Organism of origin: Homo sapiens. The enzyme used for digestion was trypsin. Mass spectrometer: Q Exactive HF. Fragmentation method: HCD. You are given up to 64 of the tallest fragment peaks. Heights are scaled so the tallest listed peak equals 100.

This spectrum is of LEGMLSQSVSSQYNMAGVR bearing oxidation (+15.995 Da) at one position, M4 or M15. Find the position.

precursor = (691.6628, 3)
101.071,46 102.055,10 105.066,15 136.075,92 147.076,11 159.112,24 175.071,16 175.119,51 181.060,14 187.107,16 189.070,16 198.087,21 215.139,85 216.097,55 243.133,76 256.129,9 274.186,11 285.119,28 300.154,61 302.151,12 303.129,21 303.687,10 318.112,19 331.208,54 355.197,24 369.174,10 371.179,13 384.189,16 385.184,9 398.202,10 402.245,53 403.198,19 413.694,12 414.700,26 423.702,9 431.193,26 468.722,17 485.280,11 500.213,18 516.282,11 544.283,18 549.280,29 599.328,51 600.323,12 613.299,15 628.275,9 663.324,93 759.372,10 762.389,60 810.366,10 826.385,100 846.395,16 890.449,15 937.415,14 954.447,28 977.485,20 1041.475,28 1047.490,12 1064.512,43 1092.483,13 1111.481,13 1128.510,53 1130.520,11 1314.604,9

The peptide is LEGMLSQSVSSQYNM(+15.99)AGVR, with the modification on M15. Modification at M15 explains y6 at 663.324, y7 at 826.385 and y10 at 1128.510; modification at M4 does not.

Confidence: near certain, 99%
Fragment annotation: 101.07: immonium Q; 102.06: immonium E; 136.08: immonium Y; 147.08: int(SS-CO); 159.11: int(SV-CO); 175.07: int(SS); 175.12: y1; 187.11: int(SV); 189.07: int(GM); 198.09: int(SQ-H2O); 215.14: a2; 216.10: int(SQ); 243.13: b2; 274.19: y2; 285.12: int(SQS-H2O); 300.15: b3; 302.15: int(GML); 303.13: int(SQS); 318.11: int(EGM); 331.21: y3; 402.25: y4; 403.20: a4; 413.69: y7^2+; 431.19: b4; 485.28: y5-CH4SO; 516.28: a5; 544.28: b5; 549.28: y5; 599.33: y6-CH4SO; 613.30: b6-H2O; 663.32: y6; 759.37: b7; 762.39: y7-CH4SO; 826.39: y7; 846.40: b8; 890.45: y8-CH4SO; 937.42: y8-NH3; 954.45: y8; 1041.48: y9; 1064.51: y10-CH4SO; 1111.48: y10-NH3; 1128.51: y10; 1314.60: y12